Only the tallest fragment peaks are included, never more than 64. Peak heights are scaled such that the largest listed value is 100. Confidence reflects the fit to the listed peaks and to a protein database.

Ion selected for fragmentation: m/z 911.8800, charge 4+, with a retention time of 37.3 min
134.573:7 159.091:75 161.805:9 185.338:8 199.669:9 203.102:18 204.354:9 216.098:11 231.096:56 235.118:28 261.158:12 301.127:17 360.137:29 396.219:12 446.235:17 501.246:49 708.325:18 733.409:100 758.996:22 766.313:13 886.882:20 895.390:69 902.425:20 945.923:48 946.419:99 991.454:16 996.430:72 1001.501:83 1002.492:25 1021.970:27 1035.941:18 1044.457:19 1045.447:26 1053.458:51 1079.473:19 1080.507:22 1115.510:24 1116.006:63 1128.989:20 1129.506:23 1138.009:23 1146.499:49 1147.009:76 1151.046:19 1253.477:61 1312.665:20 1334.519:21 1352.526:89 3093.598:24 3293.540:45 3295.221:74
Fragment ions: y3 at 261.158, y5 at 446.235, y10 at 991.454, y19++ at 895.390, y20++ at 945.923, y21++ at 996.430, y22++ at 1053.458, y23++ at 1146.499, b2 at 235.118, b6 at 766.313, b11 at 1253.477, b12 at 1352.526, y19-NH3++ at 886.882, y22-H2O++ at 1044.457, b12-H2O at 1334.519, int(GSA) at 216.098, int(VWNT) at 501.246, Imm-W at 159.091, y20++ M+1 at 946.419, y23++ M+1 at 1147.009
First choice: HPSWEEEEDGGVWNTTGSQGSASSHNSASWGQGGK selected as M+1
Probability: 0.80
Other contenders: HPSWEEEEDGGVWN(deam)TTGSQGSASSHNSASWGQGGK - 0.10
A deamidated peptide is hard to tell from a heavier isotope of the unmodified one.
Protein match: Trinucleotide repeat-containing gene 6B protein (TNRC6B, Q9UPQ9)
Location: 1009-1043
Organism: Homo sapiens

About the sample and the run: The biological source of the sample is Homo sapiens. Protease used: trypsin. Fragmentation type: HCD.